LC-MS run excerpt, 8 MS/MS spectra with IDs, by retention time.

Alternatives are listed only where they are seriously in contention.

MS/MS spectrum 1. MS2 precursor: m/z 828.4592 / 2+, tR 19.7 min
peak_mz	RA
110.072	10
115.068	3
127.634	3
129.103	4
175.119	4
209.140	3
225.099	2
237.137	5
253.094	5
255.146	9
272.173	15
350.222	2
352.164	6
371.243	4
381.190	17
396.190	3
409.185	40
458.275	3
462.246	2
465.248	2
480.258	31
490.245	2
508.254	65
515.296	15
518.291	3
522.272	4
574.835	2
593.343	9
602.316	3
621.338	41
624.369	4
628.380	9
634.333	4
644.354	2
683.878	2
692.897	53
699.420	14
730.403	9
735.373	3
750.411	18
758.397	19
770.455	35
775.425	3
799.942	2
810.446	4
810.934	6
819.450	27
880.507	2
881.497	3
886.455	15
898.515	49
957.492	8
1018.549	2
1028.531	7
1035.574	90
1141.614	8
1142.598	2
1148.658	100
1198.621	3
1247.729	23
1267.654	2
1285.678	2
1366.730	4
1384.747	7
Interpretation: GVDHVLHQAALGSVPR
Confidence: 99%
Modifications: none
Mass error: +8.2 ppm
Taxon: Nitratidesulfovibrio vulgaris
Fragment matches:
- 1148.658: y11
- 1035.574: y10
- 508.254: b5
- 692.897: y13²⁺
- 898.515: y9
- 621.338: b6
- 409.185: b4
- 770.455: y8
- 480.258: a5
- 819.450: p-H2O²⁺
- 1247.729: y12
- 758.397: b7
- 750.411: y14²⁺
- 381.190: a4
- 515.296: y5
- 272.173: y2
- 886.455: b8
- 699.420: y7
- 110.072: immonium H
- 730.403: a7
- 628.380: y6
- 593.343: a6
- 255.146: y2-NH3
- 957.492: b9
- 1141.614: b11
- 1028.531: b10
- 1384.747: b14
- 352.164: int VDH
- 253.094: int DH
- 237.137: int HV
- 1366.730: b14-H2O
- 624.369: y12²⁺
- 634.333: b13-H2O²⁺
- 371.243: y3
- 175.119: y1
- 129.103: a2
- 518.291: y10²⁺
- 458.275: y4
- 209.140: int HV-CO
- 1285.678: b13
- 225.099: int DH-CO
- 490.245: b5-H2O
- 1267.654: b13-H2O
- 1018.549: y10-NH3
- 350.222: int HVL
- 465.248: int DHVL
- 574.835: y11²⁺
- 880.507: y9-H2O
- 799.942: y15²⁺

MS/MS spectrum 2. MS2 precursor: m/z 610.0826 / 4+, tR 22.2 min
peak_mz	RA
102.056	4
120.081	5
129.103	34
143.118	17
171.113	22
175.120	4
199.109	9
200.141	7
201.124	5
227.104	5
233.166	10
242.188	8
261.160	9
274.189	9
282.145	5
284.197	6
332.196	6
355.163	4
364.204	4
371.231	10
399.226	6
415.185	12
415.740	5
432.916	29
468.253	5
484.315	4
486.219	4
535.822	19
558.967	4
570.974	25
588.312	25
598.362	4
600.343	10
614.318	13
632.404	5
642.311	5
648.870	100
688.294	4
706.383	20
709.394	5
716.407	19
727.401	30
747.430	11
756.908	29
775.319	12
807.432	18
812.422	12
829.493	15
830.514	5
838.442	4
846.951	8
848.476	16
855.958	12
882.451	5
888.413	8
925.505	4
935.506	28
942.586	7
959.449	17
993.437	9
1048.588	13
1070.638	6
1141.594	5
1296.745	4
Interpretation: IKELGGEPTTDPEGAIIKGQEVR
Confidence: 99%
Modifications: none
Mass error: +6.3 ppm
Taxon: Nitratidesulfovibrio vulgaris
Fragment matches:
- 648.870: y12²⁺
- 727.401: b7
- 432.916: y12³⁺
- 756.908: y14²⁺
- 570.974: y16³⁺
- 588.312: y5
- 171.113: int LG
- 706.383: y13²⁺
- 535.822: y10²⁺
- 716.407: y6
- 807.432: y15²⁺
- 143.118: int LG-CO
- 829.493: y7
- 415.185: int PTTD
- 855.958: y16²⁺
- 600.343: y11²⁺
- 371.231: b3
- 274.189: y2
- 199.109: int PT
- 846.951: y16-H2O²⁺
- 242.188: b2
- 942.586: y8
- 1070.638: y10
- 227.104: int EP
- 709.394: b7-H2O
- 598.362: b6
- 355.163: int PEGA
- 484.315: b4
- 175.120: y1
- 102.056: immonium E
- 364.204: b7²⁺
- 925.505: b9

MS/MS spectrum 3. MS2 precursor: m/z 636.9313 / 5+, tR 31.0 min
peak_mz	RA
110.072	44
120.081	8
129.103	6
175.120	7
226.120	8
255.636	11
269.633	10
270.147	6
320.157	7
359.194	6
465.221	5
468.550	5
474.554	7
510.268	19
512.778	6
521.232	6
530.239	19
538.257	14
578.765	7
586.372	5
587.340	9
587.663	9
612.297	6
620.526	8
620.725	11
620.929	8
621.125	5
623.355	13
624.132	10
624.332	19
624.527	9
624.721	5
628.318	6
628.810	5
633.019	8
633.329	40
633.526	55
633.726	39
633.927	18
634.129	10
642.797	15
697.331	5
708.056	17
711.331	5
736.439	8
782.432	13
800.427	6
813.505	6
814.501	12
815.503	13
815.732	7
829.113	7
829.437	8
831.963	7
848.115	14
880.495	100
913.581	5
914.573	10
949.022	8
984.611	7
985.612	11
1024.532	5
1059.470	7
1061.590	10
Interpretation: M[+15.9949]RPHTGSFEPQHPVSDRELVQILTAYR
Confidence: 99%
Modifications: oxidation on M1
Mass error: +8.4 ppm
Taxon: Nitratidesulfovibrio vulgaris
Fragment matches:
- 880.495: y15²⁺
- 633.526: p-NH3⁵⁺
- 110.072: immonium H
- 633.329: p-H2O⁵⁺
- 633.726: p-NH3⁵⁺+i
- 530.239: b9²⁺
- 624.332: p-CH4SO⁵⁺+i
- 510.268: y4
- 633.927: p-NH3⁵⁺+2i
- 708.056: y18³⁺
- 642.797: b11²⁺
- 848.115: y22³⁺
- 538.257: b4
- 782.432: y13²⁺
- 623.355: y5
- 255.636: y4²⁺
- 624.132: p-CH4SO⁵⁺
- 1061.590: y18²⁺
- 634.129: p-NH3⁵⁺+3i
- 269.633: b4²⁺
- 624.527: p-CH4SO⁵⁺+2i
- 587.340: y15³⁺
- 949.022: y16²⁺
- 736.439: y6
- 120.081: immonium F
- 226.120: int PQ
- 633.019: y16³⁺
- 578.765: b10²⁺
- 320.157: b5²⁺
- 175.120: y1
- 829.113: y21³⁺
- 474.554: b12³⁺
- 815.732: b21³⁺
- 831.963: y14²⁺
- 1059.470: b9
- 521.232: b4-NH3
- 711.331: b12²⁺

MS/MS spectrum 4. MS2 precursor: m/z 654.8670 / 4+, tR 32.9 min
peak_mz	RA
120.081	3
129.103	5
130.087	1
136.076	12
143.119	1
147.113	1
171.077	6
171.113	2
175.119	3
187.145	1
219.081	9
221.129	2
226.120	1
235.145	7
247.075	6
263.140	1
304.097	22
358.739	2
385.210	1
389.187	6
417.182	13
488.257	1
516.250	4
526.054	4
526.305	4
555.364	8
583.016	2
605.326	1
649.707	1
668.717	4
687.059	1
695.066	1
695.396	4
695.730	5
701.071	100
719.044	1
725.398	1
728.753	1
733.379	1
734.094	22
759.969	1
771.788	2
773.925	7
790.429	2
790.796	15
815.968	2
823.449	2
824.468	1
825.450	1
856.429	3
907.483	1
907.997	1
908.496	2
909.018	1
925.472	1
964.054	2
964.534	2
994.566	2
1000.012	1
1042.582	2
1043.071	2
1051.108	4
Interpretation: DMGLVPGAEVEVVGRAPLRDPVALR
Confidence: 90%
Modifications: none
Mass error: +6.5 ppm
Taxon: Nitratidesulfovibrio vulgaris
Fragment matches:
- 701.071: y20³⁺
- 734.094: y21³⁺
- 304.097: b3
- 790.796: y23³⁺
- 417.182: b4
- 219.081: a2
- 555.364: y5
- 247.075: b2
- 389.187: a4
- 668.717: y19³⁺
- 1051.108: y20²⁺
- 516.250: b5
- 175.119: y1
- 771.788: y22³⁺
- 1042.582: y20-NH3²⁺
- 815.968: y15-NH3²⁺
- 583.016: y16³⁺
- 171.113: int GL
- 143.119: int GL-CO
- 649.707: y18³⁺
- 759.969: y14²⁺
- 488.257: a5
- 385.210: int EVVG
- 226.120: int PGA

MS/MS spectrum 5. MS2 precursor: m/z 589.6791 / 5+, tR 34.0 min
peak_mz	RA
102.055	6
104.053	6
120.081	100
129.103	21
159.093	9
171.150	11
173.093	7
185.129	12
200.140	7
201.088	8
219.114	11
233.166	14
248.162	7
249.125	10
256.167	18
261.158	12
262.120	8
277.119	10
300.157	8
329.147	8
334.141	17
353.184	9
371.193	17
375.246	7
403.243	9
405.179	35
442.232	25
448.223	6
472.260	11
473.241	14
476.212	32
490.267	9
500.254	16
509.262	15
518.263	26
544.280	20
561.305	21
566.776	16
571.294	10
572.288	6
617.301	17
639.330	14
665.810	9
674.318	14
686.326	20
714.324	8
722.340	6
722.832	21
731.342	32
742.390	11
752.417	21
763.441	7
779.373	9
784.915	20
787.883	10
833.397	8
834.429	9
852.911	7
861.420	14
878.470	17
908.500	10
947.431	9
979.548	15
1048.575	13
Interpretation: AKGQWDFNFEFLNNTDFQSKEHGGK
Confidence: 90%
Modifications: none
Mass error: +0.5 ppm
Taxon: Nitratidesulfovibrio vulgaris
Fragment matches:
- 120.081: immonium F
- 731.342: y13²⁺
- 722.832: y13-NH3²⁺
- 129.103: y1-H2O
- 686.326: b6
- 617.301: y11²⁺
- 566.776: y10²⁺
- 500.254: y9-H2O²⁺
- 509.262: y9²⁺
- 674.318: y12²⁺
- 861.420: y15²⁺
- 261.158: y3
- 742.390: y7
- 787.883: y14²⁺
- 571.294: b5
- 947.431: b8
- 665.810: y12-NH3²⁺
- 779.373: y14-NH3²⁺
- 159.093: immonium W
- 833.397: b7
- 852.911: y15-NH3²⁺
- 200.140: b2
- 722.340: y13-H2O²⁺
- 102.055: immonium E

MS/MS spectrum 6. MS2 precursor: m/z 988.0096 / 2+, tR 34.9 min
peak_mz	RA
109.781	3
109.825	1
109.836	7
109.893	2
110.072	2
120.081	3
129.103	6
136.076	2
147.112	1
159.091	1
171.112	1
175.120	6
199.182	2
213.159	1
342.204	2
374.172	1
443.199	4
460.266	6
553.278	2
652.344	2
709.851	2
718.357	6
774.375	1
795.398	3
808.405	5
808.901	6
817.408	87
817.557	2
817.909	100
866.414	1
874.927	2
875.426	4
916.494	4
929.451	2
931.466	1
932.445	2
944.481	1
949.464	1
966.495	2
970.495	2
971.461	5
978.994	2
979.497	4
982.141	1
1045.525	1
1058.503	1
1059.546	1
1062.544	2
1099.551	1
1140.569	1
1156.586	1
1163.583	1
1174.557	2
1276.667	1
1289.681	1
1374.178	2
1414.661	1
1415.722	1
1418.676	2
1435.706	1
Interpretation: LLDPTPFELSGMVDRER
Confidence: 99%
Modifications: none
Mass error: +8.4 ppm
Taxon: Nitratidesulfovibrio vulgaris
Fragment matches:
- 817.909: y14²⁺+i
- 817.408: y14²⁺
- 808.901: y14-NH3²⁺
- 460.266: y3
- 175.120: y1
- 718.357: y12²⁺
- 808.405: y14-H2O²⁺
- 979.497: p-NH3²⁺
- 120.081: immonium F
- 1174.557: y10-NH3
- 1418.676: y12-NH3
- 342.204: b3
- 709.851: y12-NH3²⁺
- 199.182: a2
- 978.994: p-H2O²⁺
- 1062.544: y9
- 874.927: y15²⁺
- 866.414: y15-NH3²⁺
- 1045.525: y9-NH3
- 1435.706: y12
- 931.466: y16²⁺
- 949.464: y8
- 374.172: int PFE

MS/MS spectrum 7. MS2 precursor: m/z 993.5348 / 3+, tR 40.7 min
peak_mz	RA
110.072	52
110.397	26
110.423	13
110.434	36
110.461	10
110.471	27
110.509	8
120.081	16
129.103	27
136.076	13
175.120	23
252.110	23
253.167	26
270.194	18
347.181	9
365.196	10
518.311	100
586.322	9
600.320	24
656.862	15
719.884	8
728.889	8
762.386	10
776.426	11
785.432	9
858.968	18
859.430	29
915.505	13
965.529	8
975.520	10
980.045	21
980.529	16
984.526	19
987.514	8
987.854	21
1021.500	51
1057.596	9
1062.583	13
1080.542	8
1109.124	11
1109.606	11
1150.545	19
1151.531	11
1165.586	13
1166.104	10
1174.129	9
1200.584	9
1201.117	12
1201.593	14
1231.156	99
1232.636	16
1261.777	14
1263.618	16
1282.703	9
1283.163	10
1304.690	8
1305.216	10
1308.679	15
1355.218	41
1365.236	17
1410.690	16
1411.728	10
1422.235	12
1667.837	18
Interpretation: LRPIVAAINALEPQMQSLRDEDFPVR
Confidence: 90%
Modifications: none
Mass error: +0.6 ppm
Taxon: Nitratidesulfovibrio vulgaris
Fragment matches:
- 518.311: y4
- 1231.156: b22²⁺
- 1355.218: y24²⁺
- 859.430: y14²⁺
- 253.167: b2-NH3
- 175.120: y1
- 987.854: p-NH3³⁺
- 270.194: b2
- 120.081: immonium F
- 1261.777: b12
- 1109.124: b20²⁺
- 762.386: y6
- 1304.690: b23²⁺

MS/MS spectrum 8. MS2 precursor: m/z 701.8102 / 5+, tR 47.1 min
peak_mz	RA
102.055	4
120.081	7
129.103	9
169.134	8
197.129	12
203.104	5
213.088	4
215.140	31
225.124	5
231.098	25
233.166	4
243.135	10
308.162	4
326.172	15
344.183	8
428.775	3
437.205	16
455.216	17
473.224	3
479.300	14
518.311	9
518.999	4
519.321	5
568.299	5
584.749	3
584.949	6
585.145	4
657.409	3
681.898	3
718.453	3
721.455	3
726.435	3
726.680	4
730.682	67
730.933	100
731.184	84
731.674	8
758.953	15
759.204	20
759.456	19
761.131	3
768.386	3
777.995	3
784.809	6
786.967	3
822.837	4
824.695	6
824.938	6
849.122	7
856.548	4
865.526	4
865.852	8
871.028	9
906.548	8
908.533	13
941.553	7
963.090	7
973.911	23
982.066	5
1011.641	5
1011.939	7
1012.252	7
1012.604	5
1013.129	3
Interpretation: ELTELPVEELAEKVIAGEIKIKDTPIKPVFR
Confidence: 99%
Modifications: none
Mass error: +8.3 ppm
Taxon: Methanococcus maripaludis
Fragment matches:
- 215.140: a2
- 973.911: y26³⁺
- 455.216: b4-H2O
- 326.172: b3-H2O
- 479.300: y8²⁺
- 908.533: y24³⁺
- 243.135: b2
- 518.311: y4
- 871.028: y15²⁺
- 865.852: y23³⁺+i
- 344.183: b3
- 906.548: y16²⁺
- 963.090: y17²⁺
- 120.081: immonium F
- 941.553: y25³⁺
- 784.809: y21³⁺
- 568.299: b5-H2O
- 225.124: b2-H2O
- 856.548: y7
- 865.526: y23³⁺
- 102.055: a1
- 518.999: y13³⁺
- 721.455: y12²⁺
- 657.409: y11²⁺
- 761.131: y20³⁺
- 777.995: y13²⁺
- 428.775: y7²⁺
- 473.224: b4

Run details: The study covers Nitratidesulfovibrio vulgaris str. Hildenborough and Methanococcus maripaludis S2. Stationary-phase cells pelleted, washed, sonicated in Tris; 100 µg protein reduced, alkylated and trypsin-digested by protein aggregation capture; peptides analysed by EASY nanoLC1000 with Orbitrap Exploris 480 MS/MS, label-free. Enzyme: trypsin. Fragmentation by HCD; spectra measured on Orbitrap Exploris 480.